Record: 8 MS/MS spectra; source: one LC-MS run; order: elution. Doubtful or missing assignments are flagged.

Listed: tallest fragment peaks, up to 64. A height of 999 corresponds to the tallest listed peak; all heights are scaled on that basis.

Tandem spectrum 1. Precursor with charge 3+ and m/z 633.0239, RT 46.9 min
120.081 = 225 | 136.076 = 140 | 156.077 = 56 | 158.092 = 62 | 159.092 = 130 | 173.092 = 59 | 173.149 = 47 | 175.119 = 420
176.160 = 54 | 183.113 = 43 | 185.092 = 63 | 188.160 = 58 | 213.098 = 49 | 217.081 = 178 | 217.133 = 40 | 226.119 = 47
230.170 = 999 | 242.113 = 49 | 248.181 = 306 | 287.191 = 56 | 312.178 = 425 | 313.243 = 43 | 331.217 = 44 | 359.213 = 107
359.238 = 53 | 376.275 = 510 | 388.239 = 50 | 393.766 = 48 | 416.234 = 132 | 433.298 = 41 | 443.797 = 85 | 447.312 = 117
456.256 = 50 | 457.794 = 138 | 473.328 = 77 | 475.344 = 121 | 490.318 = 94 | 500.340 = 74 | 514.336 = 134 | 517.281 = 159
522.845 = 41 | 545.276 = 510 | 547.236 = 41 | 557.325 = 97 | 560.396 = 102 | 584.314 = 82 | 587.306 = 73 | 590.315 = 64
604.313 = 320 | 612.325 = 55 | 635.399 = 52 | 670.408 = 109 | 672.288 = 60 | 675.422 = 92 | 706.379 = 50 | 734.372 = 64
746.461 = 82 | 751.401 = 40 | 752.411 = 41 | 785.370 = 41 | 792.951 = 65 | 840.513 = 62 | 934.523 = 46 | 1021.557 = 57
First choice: [+229.1629]-K[+229.1629]AQQLIEEADHR picked at isotope +1
Estimated confidence: 90%
Alternative assignments: none in contention
Backbone bonds with an ion: 6 of 11
Interpreted peaks: 230.170 [tag ion], 312.178 [y2], 175.119 [y1], 457.794 [b4++], 514.336 [b5++], 792.951 [b10++], 158.092 [y1-NH3], 635.399 [b7++], 393.766 [b3++]

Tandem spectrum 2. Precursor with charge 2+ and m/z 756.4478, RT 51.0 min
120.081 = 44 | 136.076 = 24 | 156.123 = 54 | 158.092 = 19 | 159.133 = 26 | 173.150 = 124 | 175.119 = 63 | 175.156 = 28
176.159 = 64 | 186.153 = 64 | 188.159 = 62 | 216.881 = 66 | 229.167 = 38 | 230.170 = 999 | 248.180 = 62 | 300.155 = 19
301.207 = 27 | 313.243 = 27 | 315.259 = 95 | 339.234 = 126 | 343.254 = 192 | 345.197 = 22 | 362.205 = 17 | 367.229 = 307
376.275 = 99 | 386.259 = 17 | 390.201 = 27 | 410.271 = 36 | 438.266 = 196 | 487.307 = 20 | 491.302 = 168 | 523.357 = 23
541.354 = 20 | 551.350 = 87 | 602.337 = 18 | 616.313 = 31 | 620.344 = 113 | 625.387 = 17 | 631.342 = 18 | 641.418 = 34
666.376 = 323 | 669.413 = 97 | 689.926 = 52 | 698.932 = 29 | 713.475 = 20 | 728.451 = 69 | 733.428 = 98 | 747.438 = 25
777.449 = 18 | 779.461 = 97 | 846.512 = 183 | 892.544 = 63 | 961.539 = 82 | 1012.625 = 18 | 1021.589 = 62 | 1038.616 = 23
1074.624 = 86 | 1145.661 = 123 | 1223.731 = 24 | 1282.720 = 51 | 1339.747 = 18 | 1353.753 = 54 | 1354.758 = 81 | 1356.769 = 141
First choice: [+229.1629]-HALDLLEK[+229.1629]D
Estimated confidence: 99%
Alternative assignments: none in contention
Backbone bonds with an ion: 8 of 8
Interpreted peaks: 230.170 [tag ion], 666.376 [b4], 367.229 [b1], 438.266 [b2], 846.512 [y5], 491.302 [y2], 339.234 [a1], 1145.661 [y8], 620.344 [y3], 733.428 [y4], 779.461 [b5], 551.350 [b3], 1074.624 [y7], 961.539 [y6], 892.544 [b6], 1021.589 [b7], 689.926 [b8++], 410.271 [a2], 747.438 [precursor-H2O++], 523.357 [a3], 487.307 [internal EK[+229.1629]], 713.475 [internal LLEK[+229.1629]], 300.155 [internal ALD], 602.337 [y3-H2O]

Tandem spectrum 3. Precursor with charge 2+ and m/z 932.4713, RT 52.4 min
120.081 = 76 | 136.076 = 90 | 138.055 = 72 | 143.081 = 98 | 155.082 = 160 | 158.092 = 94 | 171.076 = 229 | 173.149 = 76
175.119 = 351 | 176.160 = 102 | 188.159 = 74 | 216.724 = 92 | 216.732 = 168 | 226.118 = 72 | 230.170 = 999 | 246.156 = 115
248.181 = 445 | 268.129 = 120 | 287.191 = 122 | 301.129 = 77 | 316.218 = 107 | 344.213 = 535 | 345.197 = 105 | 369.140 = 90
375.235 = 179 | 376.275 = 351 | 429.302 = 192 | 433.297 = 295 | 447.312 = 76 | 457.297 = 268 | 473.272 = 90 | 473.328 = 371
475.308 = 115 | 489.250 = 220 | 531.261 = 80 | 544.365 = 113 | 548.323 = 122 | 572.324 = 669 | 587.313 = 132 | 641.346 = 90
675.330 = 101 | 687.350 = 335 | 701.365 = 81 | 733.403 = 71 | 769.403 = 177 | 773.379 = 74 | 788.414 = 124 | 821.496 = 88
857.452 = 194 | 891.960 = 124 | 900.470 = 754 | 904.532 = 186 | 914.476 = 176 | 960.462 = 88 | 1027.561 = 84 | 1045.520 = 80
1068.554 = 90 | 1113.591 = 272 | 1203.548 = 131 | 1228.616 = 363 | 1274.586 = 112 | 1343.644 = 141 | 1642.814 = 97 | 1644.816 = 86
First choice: [+229.1629]-NLN[+0.9840]DLNLGEM[+15.9949]ESLR
Estimated confidence: 99%
Alternative assignments: none in contention
Backbone bonds with an ion: 8 of 13
Interpreted peaks: 230.170 [tag ion], 900.470 [precursor-CH4SO++], 572.324 [b3], 344.213 [b1], 1228.616 [y11-CH4SO], 175.119 [y1], 687.350 [b4], 1113.591 [y10-CH4SO], 457.297 [b2], 429.302 [a2], 375.235 [y3], 914.476 [b6], 1343.644 [b10-NH3], 587.313 [y5-CH4SO], 316.218 [a1], 158.092 [y1-NH3], 1027.561 [b7], 773.379 [y7-CH4SO]

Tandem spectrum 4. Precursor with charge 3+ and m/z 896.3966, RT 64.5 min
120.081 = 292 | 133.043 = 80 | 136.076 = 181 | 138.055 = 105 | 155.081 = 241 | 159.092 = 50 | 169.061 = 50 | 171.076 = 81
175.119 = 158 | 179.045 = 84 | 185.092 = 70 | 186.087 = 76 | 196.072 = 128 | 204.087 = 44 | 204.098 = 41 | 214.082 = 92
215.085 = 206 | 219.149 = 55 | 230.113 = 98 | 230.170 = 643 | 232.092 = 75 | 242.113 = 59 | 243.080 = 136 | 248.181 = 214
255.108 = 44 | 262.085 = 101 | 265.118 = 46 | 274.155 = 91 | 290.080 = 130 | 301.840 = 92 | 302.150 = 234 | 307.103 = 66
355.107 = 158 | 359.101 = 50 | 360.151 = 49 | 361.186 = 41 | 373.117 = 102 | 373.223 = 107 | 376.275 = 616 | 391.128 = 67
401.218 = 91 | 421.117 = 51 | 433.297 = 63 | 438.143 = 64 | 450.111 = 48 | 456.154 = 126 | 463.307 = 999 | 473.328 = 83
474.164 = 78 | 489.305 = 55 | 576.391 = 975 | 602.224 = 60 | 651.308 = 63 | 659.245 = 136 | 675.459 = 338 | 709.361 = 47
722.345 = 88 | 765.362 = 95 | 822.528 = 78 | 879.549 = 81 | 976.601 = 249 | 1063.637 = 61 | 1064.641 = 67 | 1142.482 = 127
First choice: [+229.1629]-YAGEDFDDVMYEQGDAPEYSR picked at isotope +1
Estimated confidence: 55%
Alternative assignments: none in contention
Interpreted peaks: 230.170 [tag ion], 120.081 [immonium F], 136.076 [immonium Y], 175.119 [y1], 1142.482 [b8], 765.362 [b5], 722.345 [y6], 651.308 [y5]

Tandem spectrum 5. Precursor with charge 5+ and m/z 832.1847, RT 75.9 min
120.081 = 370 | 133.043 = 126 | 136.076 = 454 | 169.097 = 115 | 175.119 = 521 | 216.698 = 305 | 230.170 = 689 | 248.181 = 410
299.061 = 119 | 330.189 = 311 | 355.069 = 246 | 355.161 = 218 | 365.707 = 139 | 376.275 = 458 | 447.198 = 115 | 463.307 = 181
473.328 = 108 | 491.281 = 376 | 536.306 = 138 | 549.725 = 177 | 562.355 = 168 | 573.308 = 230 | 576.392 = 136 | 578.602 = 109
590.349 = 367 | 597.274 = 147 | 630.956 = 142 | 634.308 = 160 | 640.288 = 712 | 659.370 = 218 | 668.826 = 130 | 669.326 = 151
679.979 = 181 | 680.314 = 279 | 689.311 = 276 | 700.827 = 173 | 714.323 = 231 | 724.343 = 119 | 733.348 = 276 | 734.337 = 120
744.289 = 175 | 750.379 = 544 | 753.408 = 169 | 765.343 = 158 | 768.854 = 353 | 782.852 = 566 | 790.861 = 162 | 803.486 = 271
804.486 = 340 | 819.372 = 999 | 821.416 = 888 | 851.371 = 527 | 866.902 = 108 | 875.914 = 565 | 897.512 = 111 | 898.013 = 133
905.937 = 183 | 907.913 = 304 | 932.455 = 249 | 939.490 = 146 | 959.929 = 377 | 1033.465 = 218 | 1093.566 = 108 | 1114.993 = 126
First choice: [+229.1629]-FNVC[+57.0215]APPHDC[+57.0215]HPAGEFYLLGDENEMAWAYDRVF
Estimated confidence: 90%
Alternative assignments: none in contention
Backbone bonds with an ion: 12 of 32
Interpreted peaks: 821.416 [b5], 640.288 [b15+++], 230.170 [tag ion], 782.852 [b11++], 750.379 [b4], 136.076 [immonium Y], 959.929 [b15++], 491.281 [b2], 120.081 [immonium F], 590.349 [b3], 689.311 [b16+++], 733.348 [b4-NH3], 714.323 [b10++], 355.161 [internal PAGE], 1033.465 [b16++], 744.289 [internal PPHDC[+57.0215]H], 562.355 [a3], 634.308 [b9++], 597.274 [b14+++], 133.043 [immonium C(cam)], 1114.993 [b17++], 447.198 [internal PPHD], 866.902 [b13++]

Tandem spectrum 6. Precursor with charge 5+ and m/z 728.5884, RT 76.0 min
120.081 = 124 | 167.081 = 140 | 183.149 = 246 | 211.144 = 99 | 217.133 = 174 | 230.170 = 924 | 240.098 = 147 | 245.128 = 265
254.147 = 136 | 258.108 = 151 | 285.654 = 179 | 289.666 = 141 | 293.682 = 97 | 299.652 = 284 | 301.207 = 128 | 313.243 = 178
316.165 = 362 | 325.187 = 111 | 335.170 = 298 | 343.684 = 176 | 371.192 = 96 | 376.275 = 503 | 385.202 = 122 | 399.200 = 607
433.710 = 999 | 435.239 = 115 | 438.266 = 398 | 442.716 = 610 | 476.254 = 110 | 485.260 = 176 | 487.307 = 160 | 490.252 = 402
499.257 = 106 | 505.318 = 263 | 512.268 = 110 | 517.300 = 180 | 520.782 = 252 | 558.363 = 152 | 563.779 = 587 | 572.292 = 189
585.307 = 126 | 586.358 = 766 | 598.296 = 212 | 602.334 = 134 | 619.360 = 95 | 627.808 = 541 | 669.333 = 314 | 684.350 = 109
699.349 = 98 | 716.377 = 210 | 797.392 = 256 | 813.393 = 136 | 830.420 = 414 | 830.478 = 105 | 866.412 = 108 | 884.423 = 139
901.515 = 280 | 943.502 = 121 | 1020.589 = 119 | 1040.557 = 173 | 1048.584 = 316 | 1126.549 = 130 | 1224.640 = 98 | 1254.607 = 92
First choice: [+229.1629]-AHC[+57.0215]AQSIEQLPMK[+229.1629]PFAFPSPLNNN[-17.0265]EK[+229.1629]
Estimated confidence: 45%
Alternative assignments: [+229.1629]-AHC[+57.0215]AQSIEQLPMK[+229.1629]PFAFPSPLNN[-17.0265]NEK[+229.1629] (30%)
Interpreted peaks for the first candidate: 433.710 [b6-H2O++], 230.170 [tag ion], 586.358 [internal PMK[+229.1629]], 442.716 [b6++], 399.200 [b5++], 563.779 [b8++], 627.808 [b9++], 376.275 [y1], 830.420 [y5], 490.252 [b7-H2O++], 438.266 [b2], 316.165 [internal PFA], 669.333 [b4], 335.170 [b4++], 299.652 [b3++], 901.515 [internal PMK[+229.1629]PFA], 245.128 [internal PF], 505.318 [y2], 797.392 [b5], 520.782 [y7++], 183.149 [internal LP-CO], 598.296 [b3], 716.377 [y4], 217.133 [internal PF-CO], 1040.557 [y7], 487.307 [y2-H2O], 258.108 [internal EQ], 240.098 [internal EQ-H2O], 884.423 [b6], 813.393 [y5-NH3], 602.334 [y3], 1126.549 [b8], 301.207 [b1], 585.307 [y3-NH3], 120.081 [immonium F], 943.502 [y6], 325.187 [internal PLN], 512.268 [y7-NH3++], 684.350 [b10++], 866.412 [b6-H2O], 499.257 [b7++], 830.478 [internal PMK[+229.1629]PF], 211.144 [internal LP], 699.349 [y4-NH3], 1224.640 [y9], 371.192 [internal IEQ], 1254.607 [b9]

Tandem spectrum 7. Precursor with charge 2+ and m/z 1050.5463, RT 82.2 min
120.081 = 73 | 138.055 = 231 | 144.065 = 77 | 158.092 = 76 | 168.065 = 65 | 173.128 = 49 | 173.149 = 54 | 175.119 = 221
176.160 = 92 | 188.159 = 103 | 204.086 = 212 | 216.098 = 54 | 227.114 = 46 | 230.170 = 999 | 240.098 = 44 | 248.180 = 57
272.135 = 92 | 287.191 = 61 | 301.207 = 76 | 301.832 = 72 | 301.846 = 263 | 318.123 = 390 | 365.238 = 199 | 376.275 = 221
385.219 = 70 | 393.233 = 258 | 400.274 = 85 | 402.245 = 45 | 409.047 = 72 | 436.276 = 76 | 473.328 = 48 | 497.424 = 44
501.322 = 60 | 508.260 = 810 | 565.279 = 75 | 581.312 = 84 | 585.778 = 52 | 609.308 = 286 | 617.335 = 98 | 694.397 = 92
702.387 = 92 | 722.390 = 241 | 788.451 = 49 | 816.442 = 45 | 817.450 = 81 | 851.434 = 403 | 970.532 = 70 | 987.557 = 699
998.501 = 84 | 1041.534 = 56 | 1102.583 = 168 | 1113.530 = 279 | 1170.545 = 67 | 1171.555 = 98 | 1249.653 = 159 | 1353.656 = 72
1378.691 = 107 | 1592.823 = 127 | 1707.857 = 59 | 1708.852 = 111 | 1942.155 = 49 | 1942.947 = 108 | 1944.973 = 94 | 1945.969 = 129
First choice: [+229.1629]-YDTLEFN[+0.9840]GLSISQLNR
Estimated confidence: 99%
Alternative assignments: none in contention
Backbone bonds with an ion: 12 of 15
Interpreted peaks: 230.170 [tag ion], 508.260 [b2], 987.557 [y9], 851.434 [b5], 609.308 [b3], 1113.530 [b7], 393.233 [b1], 722.390 [b4], 175.119 [y1], 365.238 [a1], 1102.583 [y10], 1249.653 [y11], 1592.823 [y14], 1708.852 [y15 iso1], 1378.691 [y12], 617.335 [y5], 272.135 [y2-NH3], 694.397 [a4], 998.501 [b6], 581.312 [a3], 817.450 [y7], 158.092 [y1-NH3], 120.081 [immonium F], 970.532 [y9-NH3], 385.219 [y3-NH3], 1170.545 [b8], 1707.857 [y15], 1041.534 [precursor-H2O++], 216.098 [internal SQ], 402.245 [y3]

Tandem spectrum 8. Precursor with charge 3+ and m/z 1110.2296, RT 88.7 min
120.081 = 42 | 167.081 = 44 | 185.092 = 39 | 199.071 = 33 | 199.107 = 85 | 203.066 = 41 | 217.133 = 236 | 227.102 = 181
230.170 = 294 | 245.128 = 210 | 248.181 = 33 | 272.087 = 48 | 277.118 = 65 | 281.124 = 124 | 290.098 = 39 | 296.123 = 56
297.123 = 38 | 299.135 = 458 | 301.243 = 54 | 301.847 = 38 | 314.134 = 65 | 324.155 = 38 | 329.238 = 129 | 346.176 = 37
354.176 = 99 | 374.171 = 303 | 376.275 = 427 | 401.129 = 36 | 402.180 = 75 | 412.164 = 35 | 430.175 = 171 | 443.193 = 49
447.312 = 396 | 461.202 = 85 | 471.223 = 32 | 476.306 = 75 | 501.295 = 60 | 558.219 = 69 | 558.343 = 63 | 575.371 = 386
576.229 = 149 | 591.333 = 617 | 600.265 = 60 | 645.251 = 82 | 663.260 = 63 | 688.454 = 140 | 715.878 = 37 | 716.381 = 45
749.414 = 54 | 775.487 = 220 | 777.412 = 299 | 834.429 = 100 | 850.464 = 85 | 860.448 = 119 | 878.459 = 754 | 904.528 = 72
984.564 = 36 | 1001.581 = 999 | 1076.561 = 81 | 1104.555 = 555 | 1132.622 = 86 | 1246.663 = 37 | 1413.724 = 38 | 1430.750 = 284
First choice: [+229.1629]-VFDWTPEP[+15.9949]FESDSLPSNMPESLQAK[+229.1629] picked at isotope +3
Estimated confidence: 90%
Alternative assignments: none in contention
Backbone bonds with an ion: 16 of 24
Interpreted peaks: 1001.581 [y7], 878.459 [b5], 591.333 [b3], 1104.555 [b7], 299.135 [internal PSN], 376.275 [y1], 447.312 [y2], 575.371 [y3], 777.412 [b4], 230.170 [tag ion], 1430.750 [y11], 775.487 [y5], 227.102 [internal PE], 430.175 [internal PSNM], 688.454 [y4], 329.238 [b1], 281.124 [internal PSN-H2O], 860.448 [b5-H2O], 1132.622 [y8], 199.107 [internal TP], 850.464 [a5], 1076.561 [a7], 476.306 [b2], 904.528 [y6], 277.118 [internal FE], 314.134 [internal PES], 558.343 [y3-NH3], 501.295 [y7++], 296.123 [internal PES-H2O], 749.414 [a4], 301.243 [a1], 272.087 [internal SDS-H2O], 716.381 [y11++ iso1], 167.081 [internal PS-H2O], 120.081 [immonium F], 203.066 [internal SD], 290.098 [internal SDS], 185.092 [internal PS], 1413.724 [y11-NH3], 1246.663 [y9], 715.878 [y11++], 984.564 [y7-NH3]

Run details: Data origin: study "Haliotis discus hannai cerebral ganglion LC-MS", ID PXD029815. Organism: Haliotis discus hannai. Recorded for this sample: run type: fraction series; material: cerebral ganglion; time of day: 00:00 (group D) and 12:00 (group L) mixed in TMT set. The proteins had been digested by trypsin. The mass spectrometer used was LTQ FT, with HCD as the fragmentation method.